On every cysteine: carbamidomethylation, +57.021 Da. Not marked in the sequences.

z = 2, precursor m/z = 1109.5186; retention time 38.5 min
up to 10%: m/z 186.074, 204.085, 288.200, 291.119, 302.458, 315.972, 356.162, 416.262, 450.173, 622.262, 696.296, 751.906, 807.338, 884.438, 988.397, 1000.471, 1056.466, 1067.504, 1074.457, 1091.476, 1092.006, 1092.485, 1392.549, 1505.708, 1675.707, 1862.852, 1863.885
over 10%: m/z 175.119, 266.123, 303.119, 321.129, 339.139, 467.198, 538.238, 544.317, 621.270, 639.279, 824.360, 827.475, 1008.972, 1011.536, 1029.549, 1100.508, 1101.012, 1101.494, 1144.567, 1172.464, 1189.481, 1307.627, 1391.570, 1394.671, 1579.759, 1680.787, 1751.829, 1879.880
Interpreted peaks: y1 (175.12), y2 (288.20), y3 (416.26), y4 (544.32), y7 (827.48), y8 (1029.55), y9 (1144.57), y10 (1307.63), y11 (1394.67), y13 (1579.76), y14 (1680.79), y15 (1751.83), y16 (1879.88), y17²⁺ (1008.97), b3 (339.14), b4 (467.20), b5 (538.24), b6 (639.28), b7 (696.30), b8 (824.36), b10 (1074.46), b11 (1189.48), b12 (1391.57), y8-H2O (1011.54), y12-NH3 (1505.71), y16-NH3 (1862.85), y17-NH3²⁺ (1000.47), b3-H2O (321.13), b4-NH3 (450.17), b6-H2O (621.27), b6-NH3 (622.26), b8-NH3 (807.34), b11-NH3 (1172.46), p-H2O²⁺ (1100.51), p-NH3²⁺ (1101.01), HQ internal (266.12)
Putative peptide: NSHQATGQSYDW(+15.99)PSVQQIR [high]
Molecular formula: C94H140N30O33
Monoisotopic mass: 2217.0199 Da
Explained intensity: 86%
Residues whose order the peaks leave open: N1-S2, P13-V15

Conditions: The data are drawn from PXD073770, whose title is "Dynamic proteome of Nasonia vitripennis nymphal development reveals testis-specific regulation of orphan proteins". The sample was prepared from Nasonia vitripennis. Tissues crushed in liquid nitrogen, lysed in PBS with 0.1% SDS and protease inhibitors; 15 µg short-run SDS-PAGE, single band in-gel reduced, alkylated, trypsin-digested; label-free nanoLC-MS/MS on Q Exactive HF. Cleaved with trypsin. Acquisition instrument: Q Exactive HF.